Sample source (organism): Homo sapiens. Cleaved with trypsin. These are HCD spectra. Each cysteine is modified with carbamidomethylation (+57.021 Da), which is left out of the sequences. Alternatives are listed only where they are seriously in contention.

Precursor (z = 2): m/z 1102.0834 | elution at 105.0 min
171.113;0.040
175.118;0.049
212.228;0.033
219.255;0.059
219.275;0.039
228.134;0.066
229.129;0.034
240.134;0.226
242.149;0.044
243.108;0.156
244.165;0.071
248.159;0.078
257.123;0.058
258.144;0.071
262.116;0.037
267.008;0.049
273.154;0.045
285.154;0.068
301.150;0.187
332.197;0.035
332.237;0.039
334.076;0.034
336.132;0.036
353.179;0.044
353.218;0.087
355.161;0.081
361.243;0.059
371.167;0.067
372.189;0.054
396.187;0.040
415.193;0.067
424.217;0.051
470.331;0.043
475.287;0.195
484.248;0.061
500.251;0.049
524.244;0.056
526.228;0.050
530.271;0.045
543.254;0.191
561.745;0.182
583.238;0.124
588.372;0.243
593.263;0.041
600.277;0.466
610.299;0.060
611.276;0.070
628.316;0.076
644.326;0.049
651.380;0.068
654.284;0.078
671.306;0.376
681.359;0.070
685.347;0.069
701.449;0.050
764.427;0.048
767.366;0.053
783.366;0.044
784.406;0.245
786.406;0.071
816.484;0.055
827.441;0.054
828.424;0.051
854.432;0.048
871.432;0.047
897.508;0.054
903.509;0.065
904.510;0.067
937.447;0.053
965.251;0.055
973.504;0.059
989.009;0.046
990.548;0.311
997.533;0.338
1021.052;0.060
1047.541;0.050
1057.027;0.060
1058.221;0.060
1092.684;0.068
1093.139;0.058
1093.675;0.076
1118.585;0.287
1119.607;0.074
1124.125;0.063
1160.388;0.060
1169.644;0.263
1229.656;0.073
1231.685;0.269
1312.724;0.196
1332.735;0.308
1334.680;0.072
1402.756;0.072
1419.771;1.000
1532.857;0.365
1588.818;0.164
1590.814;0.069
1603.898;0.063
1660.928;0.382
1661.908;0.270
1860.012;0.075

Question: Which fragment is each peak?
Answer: {"internal GL": 171.113, "internal LN": 228.134, "internal LQ": 242.149, "internal NQ": 243.108, "y2": 248.159, "internal QGA": 257.123, "a3": 273.154, "internal GLN": 285.154, "b3": 301.150, "y3": 361.243, "internal NQGA": 371.167, "b4": 415.193, "y4": 475.287, "b5-NH3": 526.228, "b5": 543.254, "b6-NH3": 583.238, "y5": 588.372, "b6": 600.277, "b7-NH3": 654.284, "b7": 671.306, "y6": 701.449, "b8-NH3": 767.366, "b8": 784.406, "y7": 816.484, "b9": 871.432, "y8": 903.509, "y8 13C": 904.510, "y9-NH3": 973.504, "y9": 990.548, "y10": 1118.585, "y11": 1231.685, "y12": 1332.735, "y13-NH3": 1402.756, "y13": 1419.771, "y14": 1532.857, "y15": 1603.898, "y16": 1660.928}

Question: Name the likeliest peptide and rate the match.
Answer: (+43.01)-SGLNQGAISTLQSSDILNLTK - 0.99

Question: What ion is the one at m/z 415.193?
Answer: mz=415.193; ion=b4; description=the first 4 residues (SGLN), charge 1+